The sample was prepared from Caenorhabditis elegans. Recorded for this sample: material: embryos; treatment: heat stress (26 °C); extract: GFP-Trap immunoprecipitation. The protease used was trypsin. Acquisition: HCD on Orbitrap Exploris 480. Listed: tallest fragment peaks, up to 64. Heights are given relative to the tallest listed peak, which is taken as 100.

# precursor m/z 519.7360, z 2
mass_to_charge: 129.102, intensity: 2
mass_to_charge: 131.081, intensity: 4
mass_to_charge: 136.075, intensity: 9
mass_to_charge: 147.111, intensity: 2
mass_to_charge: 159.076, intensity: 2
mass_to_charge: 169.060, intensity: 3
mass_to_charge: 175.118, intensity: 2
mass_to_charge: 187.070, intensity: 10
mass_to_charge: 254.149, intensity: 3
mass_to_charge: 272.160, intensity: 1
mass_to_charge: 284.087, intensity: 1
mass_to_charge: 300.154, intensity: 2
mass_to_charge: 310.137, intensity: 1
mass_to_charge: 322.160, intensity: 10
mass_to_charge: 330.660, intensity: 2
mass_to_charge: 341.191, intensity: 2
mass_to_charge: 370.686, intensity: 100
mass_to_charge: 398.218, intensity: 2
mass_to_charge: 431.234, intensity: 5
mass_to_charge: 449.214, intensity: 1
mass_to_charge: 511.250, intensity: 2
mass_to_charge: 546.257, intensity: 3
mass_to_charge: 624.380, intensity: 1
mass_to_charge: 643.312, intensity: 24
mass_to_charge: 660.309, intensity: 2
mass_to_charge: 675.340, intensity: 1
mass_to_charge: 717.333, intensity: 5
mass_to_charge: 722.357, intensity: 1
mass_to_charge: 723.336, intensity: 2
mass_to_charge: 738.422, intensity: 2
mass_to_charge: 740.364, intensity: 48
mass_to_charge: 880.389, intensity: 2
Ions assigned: 147.11 -> y1 +K, 449.21 -> y4 +GMN, 660.31 -> y6 +PN, 330.66 -> y6^2, 717.33 -> y7 +G, 880.39 -> y8 +Y, 159.08 -> b2 +SA, 129.10 -> y1-H2O, 131.08 -> a2, 136.08 -> immonium Y
Possible sequences:
* SAYGPNGMNK	90%
Matched intensity: 12% | Cleavages seen: 5 of 9 | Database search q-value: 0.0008 | Source protein: T-complex protein 1 subunit theta (cct-8, Q9N358) | Location: 44-53 | Precursor neutral mass: 1037.457 Da | Stretches of unproven order: S1-A2, P5-N6, G7-N9